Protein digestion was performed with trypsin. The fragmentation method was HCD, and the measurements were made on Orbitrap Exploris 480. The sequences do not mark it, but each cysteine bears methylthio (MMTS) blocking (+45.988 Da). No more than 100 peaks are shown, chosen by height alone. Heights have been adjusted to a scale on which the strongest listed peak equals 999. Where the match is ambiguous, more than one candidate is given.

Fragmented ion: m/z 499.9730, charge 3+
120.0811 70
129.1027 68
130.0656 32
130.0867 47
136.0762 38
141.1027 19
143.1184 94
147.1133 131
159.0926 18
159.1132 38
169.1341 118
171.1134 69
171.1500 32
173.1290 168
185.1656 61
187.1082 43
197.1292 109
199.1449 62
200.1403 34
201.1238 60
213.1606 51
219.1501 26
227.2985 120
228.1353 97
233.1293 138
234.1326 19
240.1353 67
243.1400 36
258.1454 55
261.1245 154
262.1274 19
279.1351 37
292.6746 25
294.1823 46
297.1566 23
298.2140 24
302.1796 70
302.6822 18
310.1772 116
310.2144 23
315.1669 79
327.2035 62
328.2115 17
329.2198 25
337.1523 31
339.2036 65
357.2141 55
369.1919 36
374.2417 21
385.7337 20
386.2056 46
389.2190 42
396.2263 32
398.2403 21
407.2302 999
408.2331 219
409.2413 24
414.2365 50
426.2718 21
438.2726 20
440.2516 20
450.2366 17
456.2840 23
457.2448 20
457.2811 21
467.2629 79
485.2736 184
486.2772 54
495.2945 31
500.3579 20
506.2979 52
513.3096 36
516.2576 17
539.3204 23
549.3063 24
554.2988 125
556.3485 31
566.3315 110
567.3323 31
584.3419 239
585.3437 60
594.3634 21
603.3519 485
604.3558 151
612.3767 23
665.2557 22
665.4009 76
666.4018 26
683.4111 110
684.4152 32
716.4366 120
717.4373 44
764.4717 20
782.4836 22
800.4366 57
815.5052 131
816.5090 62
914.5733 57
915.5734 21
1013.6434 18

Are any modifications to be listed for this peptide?
None to report.

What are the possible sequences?
VASVQVVVIPVPYK, confident

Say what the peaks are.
[(407.2302, "y3"), (603.3519, "y5"), (584.3419, "b6"), (408.2331, "y3+i"), (485.2736, "b5"), (261.1245, "internal PY"), (604.3558, "y5+i"), (233.1293, "internal PY-CO"), (147.1133, "y1"), (815.5052, "y7"), (716.4366, "y6"), (169.1341, "internal PV-CO"), (310.1772, "y2"), (683.4111, "b7"), (566.3315, "b6-H2O"), (197.1292, "internal PV"), (228.1353, "internal VQ"), (143.1184, "a2"), (315.1669, "internal SVQ"), (467.2629, "b5-H2O"), (665.4009, "b7-H2O"), (302.1796, "y5^2"), (171.1134, "b2"), (129.1027, "y1-H2O"), (240.1353, "b3-H2O"), (339.2036, "b4-H2O"), (199.1449, "internal VV"), (816.5090, "y7+i"), (327.2035, "internal VQV"), (185.1656, "internal VI-CO"), (585.3437, "b6+i"), (914.5733, "y8"), (258.1454, "b3"), (357.2141, "b4"), (486.2772, "b5+i"), (506.2979, "y4"), (213.1606, "internal VI"), (414.2365, "internal SVQV"), (130.0867, "y1-NH3"), (386.2056, "internal ASVQ"), (294.1823, "internal PVP"), (717.4373, "y6+i"), (187.1082, "internal SV"), (389.2190, "y3-H2O"), (159.1132, "internal SV-CO"), (136.0762, "Y immonium"), (200.1403, "internal VQ-CO"), (171.1500, "internal VV-CO"), (684.4152, "b7+i"), (567.3323, "b6-H2O+i"), (556.3485, "a6"), (666.4018, "b7-H2O+i"), (329.2198, "a4"), (298.2140, "internal VVV"), (297.1566, "internal SVQ-H2O"), (612.3767, "y11-NH3^2"), (310.2144, "internal VIP"), (782.4836, "b8"), (457.2811, "a5"), (915.5734, "y8+i"), (426.2718, "internal VQVV"), (457.2448, "internal PVPY"), (764.4717, "b8-H2O"), (234.1326, "internal PY-CO+i"), (262.1274, "internal PY+i"), (1013.6434, "y9"), (302.6822, "y5^2+i")]

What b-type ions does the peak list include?
b2, b3, b4, b5, b6, b7 and b8.

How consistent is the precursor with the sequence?
The m/z should be 499.9728 in theory, so the error is +0.3 ppm.

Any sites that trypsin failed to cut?
No missed cleavages.